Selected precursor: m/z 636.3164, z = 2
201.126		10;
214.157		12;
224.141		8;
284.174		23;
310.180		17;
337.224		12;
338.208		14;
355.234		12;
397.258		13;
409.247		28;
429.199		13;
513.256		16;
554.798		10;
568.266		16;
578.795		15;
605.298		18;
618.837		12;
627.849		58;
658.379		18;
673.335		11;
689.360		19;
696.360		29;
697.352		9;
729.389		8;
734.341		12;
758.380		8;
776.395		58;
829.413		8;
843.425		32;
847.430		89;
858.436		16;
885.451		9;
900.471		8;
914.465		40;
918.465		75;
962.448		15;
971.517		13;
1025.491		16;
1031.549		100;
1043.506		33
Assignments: y(2) +YK at 310.180 | y(4) +EE at 568.266 | y(5) +K at 696.360 | y(6) +F at 843.425 | y(7) +A at 914.465 | y(8) +E at 1043.506 | y(9)^2 +I at 578.795 | b(4) at 429.199 | b(8) at 962.448 | y(8)-H2O at 1025.491 | y(8)-H2O^2 at 513.256 | a(2) at 201.126
First choice: DIEAFKEEYK (confidence 99%)
Modified residues: none | Monoisotopic mass: 1270.6081 Da | Error: +7.9 ppm | Explained intensity: 27% | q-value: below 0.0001 | Source protein: Intermembrane lipid transfer protein VPS13A (VPS13A, Q96RL7) | Protein's organism: Homo sapiens | Neutral mass: 1270.618 Da | Residues whose order the peaks leave open: Y9-K10

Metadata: Sample source (organism): Homo sapiens. Pathological Tau was isolated from post-mortem brains of people with different tauopathies (Alzheimer disease, familial AD, chronic traumatic encephalopathy, corticobasal degeneration, Pick's disease, progressive supranuclear palsy, dementia with Lewy bodies) and healthy controls to map disease-specific post-translational modifications. This subset holds data-dependent acquisition runs of sarkosyl-insoluble Tau fractions from Alzheimer disease and chronic traumatic encephalopathy cases. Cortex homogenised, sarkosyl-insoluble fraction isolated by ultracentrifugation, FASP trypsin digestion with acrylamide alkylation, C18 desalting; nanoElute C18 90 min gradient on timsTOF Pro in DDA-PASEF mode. Sample details: material: cerebral cortex; clinical group: Alzheimer disease; extract: sarkosyl-insoluble fraction. Proteins were subjected to digestion with trypsin. The instrument used was timsTOF Pro.